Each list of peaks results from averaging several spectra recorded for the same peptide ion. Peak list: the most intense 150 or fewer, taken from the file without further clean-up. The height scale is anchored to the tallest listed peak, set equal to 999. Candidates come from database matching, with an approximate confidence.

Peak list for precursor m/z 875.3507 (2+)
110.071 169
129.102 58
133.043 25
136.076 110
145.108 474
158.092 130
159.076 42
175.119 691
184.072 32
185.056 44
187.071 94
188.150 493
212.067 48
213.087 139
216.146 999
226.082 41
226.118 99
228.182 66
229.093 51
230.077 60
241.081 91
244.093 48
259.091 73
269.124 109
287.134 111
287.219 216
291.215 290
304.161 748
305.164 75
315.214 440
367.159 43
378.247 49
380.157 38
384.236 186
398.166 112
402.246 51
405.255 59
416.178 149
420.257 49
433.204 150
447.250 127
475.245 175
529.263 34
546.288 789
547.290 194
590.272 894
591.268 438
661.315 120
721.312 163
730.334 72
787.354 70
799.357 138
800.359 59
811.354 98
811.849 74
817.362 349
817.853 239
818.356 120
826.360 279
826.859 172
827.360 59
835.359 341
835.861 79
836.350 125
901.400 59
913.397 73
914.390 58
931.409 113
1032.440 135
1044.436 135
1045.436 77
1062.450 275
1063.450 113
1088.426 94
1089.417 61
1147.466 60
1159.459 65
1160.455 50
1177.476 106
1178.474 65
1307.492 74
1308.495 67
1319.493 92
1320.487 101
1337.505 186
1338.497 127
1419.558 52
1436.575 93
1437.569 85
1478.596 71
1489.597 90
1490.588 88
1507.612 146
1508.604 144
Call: [iTRAQ4plex]-AVC[Carbamidomethyl]DMNSS[Phospho]DIEER
Conf.: high, 90%
Also possible: [iTRAQ4plex]-AVC[Carbamidomethyl]DMNS[Phospho]SDIEER, very low, 10%
The site of the modification is ambiguous.
Molecular formula: C62[13C]3H109N19[15N]O30PS2
Monoisotopic mass: 1748.6869 Da
Share of listed intensity explained: 66%
Bonds covered: 11 of 12
What each peak is for the first candidate:
133.043 → immonium C(cam)
145.108 → cleaved tag
158.092 → y1-NH3
175.119 → y1
188.150 → a1
216.146 → b1
241.081 → int(EE-H2O)
259.091 → int(EE)
287.134 → y2-NH3
287.219 → a2
304.161 → y2
305.164 → y2 M+1
315.214 → b2
416.178 → y3-NH3
433.204 → y3
447.250 → a3
475.245 → b3
529.263 → y4-NH3
546.288 → y4
547.290 → y4 M+1
590.272 → b4
591.268 → b4 M+1
661.315 → y5
721.312 → b5
730.334 → y6-H3PO4
826.360 → precursor-H3PO4^2
826.859 → precursor-H3PO4^2 M+1
827.360 → precursor-H3PO4^2 M+2
835.359 → b6
836.350 → b6 M+1
931.409 → y8-H3PO4
1062.450 → y9-H3PO4
1063.450 → y9-H3PO4 M+1
1177.476 → y10-H3PO4
1178.474 → y10-H3PO4 M+1
1337.505 → y11-H3PO4
1338.497 → y11-H3PO4 M+1
1436.575 → y12-H3PO4
1437.569 → y12-H3PO4 M+1

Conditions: Sampled organism(s): Plasmodium falciparum. The method of fragmentation was HCD.